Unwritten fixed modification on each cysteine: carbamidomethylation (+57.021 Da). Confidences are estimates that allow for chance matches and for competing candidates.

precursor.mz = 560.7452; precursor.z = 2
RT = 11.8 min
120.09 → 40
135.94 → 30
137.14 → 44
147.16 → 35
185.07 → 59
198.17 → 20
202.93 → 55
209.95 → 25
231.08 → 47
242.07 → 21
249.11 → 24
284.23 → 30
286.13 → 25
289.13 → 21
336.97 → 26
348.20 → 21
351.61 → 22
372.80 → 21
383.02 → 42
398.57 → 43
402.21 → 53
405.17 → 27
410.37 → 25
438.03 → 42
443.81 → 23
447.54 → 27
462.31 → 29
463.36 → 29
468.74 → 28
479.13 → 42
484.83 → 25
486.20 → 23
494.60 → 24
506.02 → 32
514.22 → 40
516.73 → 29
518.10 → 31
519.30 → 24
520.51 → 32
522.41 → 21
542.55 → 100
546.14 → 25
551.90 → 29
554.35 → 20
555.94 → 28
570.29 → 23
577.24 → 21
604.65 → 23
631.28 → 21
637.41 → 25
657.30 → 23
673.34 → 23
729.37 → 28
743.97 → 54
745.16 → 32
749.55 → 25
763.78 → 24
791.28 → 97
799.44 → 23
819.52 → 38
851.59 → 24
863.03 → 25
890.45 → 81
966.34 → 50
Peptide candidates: {"TEVCQTCSK[+8.0142]": 0.99}
Elemental formula: C36[13C]6H73N11[15N]2O18S2; Error: -1.9 ppm; Share of listed intensity explained: 22%; Neutral mass: 1119.476 Da
Peak labels: 137.14: y1-18 | 231.08: b2 | 242.07: y2 | 402.21: y3 | 486.20: y4-17 | 551.90: parent-18(2+) | 631.28: y5 | 791.28: y6 | 890.45: y7 | 966.34: b8

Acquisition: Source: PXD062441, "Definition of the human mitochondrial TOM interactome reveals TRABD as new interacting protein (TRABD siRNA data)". Species of origin: Homo sapiens. Recorded for this sample: strain: HEK293 Flp-In T-REx; material: whole cell lysate; medium: SILAC DMEM high glucose with 10% dialyzed FBS; time: 72 h after siRNA transfection; silac mix: TRABD siRNA versus non-targeting siRNA. The digesting enzyme was trypsin. Instrument = Orbitrap Ascend; fragmentation = HCD. Fragments were measured at unit resolution, so match them within 0.5 m/z.